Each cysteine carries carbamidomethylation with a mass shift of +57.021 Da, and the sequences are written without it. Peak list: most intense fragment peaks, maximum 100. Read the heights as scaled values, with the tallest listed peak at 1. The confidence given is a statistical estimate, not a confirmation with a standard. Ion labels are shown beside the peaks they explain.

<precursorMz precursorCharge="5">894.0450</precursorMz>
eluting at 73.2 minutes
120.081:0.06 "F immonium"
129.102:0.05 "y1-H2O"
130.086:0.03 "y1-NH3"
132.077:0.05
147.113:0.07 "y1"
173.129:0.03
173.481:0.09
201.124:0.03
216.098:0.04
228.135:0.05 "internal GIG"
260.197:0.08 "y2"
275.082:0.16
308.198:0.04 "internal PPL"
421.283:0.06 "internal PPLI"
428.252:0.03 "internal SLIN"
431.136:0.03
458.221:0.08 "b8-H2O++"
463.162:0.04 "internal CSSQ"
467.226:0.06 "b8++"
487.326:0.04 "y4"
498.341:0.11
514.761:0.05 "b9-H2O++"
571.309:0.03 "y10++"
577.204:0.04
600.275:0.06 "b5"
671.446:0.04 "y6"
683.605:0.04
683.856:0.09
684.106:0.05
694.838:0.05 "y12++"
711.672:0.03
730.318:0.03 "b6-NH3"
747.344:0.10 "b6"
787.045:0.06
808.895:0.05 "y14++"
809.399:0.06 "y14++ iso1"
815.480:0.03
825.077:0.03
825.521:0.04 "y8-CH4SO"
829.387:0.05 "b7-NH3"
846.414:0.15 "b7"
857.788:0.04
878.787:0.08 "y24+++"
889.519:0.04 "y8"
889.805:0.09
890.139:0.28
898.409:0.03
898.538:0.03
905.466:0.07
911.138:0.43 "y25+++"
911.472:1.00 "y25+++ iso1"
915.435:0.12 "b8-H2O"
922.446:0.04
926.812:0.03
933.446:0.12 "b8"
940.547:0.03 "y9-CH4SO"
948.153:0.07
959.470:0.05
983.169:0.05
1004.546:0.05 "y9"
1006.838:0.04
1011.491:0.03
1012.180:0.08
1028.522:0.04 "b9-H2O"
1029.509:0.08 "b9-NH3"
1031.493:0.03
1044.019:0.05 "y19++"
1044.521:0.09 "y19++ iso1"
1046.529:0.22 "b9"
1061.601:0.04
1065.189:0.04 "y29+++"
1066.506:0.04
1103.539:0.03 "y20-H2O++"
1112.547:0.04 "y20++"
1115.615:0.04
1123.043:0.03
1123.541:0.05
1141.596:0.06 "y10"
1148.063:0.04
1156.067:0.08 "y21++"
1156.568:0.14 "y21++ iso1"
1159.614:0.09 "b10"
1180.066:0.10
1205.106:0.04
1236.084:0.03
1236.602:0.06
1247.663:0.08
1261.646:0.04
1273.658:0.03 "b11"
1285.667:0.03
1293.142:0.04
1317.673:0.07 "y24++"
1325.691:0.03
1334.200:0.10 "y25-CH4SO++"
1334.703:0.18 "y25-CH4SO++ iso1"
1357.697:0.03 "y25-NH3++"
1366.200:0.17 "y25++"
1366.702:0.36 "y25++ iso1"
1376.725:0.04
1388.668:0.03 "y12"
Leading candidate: NNKNEFVSLINCSSQPPLISHGIGKDVESCHDM(+15.99)AALNILK (0.99)
Mods: oxidation on M33; Formula: C190H309N55O63S3; Monoisotopic mass: 4465.1828 Da; Precursor error: +1.3 ppm; Explained intensity: 66%; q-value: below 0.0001; Measured neutral mass: 4465.189 Da; Order taken from the database: N1-E5, C12-Q15, P17-I19, G22-D26, V27-E28, S29-C30, M33-A34, A35-L36, N37-I38

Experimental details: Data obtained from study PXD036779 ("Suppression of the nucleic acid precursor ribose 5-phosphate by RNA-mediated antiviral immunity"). The sample analysed here came from Homo sapiens. Experimental condition: strain: HEK293 (PKR suppressed); material: cells; time: 48 h after transfection; extract: GFP-Trap pull-down, tryptic digest. The protein sample was treated with trypsin for digestion. Tandem mass spectra were obtained on Orbitrap Fusion.